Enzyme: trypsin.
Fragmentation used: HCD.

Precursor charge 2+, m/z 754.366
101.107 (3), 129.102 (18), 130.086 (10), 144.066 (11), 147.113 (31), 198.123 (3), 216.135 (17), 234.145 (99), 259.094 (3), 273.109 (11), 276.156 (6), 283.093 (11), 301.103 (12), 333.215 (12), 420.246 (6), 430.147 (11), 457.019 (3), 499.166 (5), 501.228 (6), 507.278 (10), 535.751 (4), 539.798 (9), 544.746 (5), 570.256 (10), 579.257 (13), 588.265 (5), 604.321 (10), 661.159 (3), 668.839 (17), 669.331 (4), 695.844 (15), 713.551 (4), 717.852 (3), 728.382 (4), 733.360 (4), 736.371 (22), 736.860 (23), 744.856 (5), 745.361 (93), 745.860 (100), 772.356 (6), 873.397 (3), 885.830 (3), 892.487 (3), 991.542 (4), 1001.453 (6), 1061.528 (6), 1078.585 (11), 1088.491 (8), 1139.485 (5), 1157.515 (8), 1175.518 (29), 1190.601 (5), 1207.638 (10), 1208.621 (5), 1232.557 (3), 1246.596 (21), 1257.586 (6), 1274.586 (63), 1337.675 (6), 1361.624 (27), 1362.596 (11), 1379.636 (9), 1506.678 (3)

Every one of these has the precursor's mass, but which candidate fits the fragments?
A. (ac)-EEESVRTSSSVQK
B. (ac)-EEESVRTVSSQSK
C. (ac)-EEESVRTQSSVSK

Candidate C, (ac)-EEESVRTQSSVSK. Matched b and y ions per candidate: 14 for A, 16 for B and 24 for C.

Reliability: 99%
Fragment matches: immonium K at 101.107; y1-H2O+ at 129.102; y1-NH3+ at 130.086; a1+ at 144.066; y1+ at 147.113; y2-H2O+ at 216.135; y2+ at 234.145; int(EE) at 259.094; a2+ at 273.109; b2-H2O+ at 283.093; b2+ at 301.103; y3+ at 333.215; y4+ at 420.246; b3+ at 430.147; b4-H2O+ at 499.166; b8++ at 501.228; y5+ at 507.278; y10++ at 539.798; b9++ at 544.746; b10-H2O++ at 579.257; b10++ at 588.265; y11++ at 604.321; y12++ at 668.839; parent-H2O++ at 745.361; parent-NH3++ at 745.860; b6+ at 772.356; b7+ at 873.397; y8+ at 892.487; y9+ at 991.542; b8+ at 1001.453; y10+ at 1078.585; b9+ at 1088.491; b10-H2O+ at 1157.515; b10+ at 1175.518; y11-NH3+ at 1190.601; y11+ at 1207.638; a11+ at 1246.596; b11+ at 1274.586; b12+ at 1361.624